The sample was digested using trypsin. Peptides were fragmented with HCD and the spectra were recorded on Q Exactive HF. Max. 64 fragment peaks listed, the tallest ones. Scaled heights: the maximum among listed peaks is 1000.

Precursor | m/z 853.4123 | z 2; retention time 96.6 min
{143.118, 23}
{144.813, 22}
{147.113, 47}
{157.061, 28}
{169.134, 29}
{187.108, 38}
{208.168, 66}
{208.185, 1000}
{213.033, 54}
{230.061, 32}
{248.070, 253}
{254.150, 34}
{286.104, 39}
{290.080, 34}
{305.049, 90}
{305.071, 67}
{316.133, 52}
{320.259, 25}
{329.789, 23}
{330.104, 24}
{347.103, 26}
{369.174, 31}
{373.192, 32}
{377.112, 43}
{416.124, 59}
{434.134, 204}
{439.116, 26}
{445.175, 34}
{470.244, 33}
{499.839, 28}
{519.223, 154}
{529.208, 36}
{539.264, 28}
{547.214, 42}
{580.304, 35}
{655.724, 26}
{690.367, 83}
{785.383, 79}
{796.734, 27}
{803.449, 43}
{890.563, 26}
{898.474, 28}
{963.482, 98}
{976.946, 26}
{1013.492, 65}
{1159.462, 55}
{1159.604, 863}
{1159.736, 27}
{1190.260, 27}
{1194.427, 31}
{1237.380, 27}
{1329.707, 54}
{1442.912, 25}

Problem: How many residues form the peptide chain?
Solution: Residues: 15.

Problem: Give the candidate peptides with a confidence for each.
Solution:
1. SC(cam)EGIPVC(cam)LSLDLDK	0.99

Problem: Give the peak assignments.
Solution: 147.113 is y1, 230.061 is b2-H2O, 248.070 is b2, 290.080 is int(C(cam)E), 347.103 is int(C(cam)EG), 373.192 is int(VC(cam)L), 377.112 is b3, 416.124 is b4-H2O, 434.134 is b4, 470.244 is int(IPVC(cam)), 519.223 is a5, 529.208 is b5-H2O, 547.214 is b5, 580.304 is y10²⁺, 690.367 is y6, 803.449 is y7, 963.482 is y8, 1159.604 is y10, 1329.707 is y12

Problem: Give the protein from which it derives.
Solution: Vitamin K-dependent protein S (Pros1, Q08761), residues 281 to 295.

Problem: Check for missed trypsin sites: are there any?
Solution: No missed sites.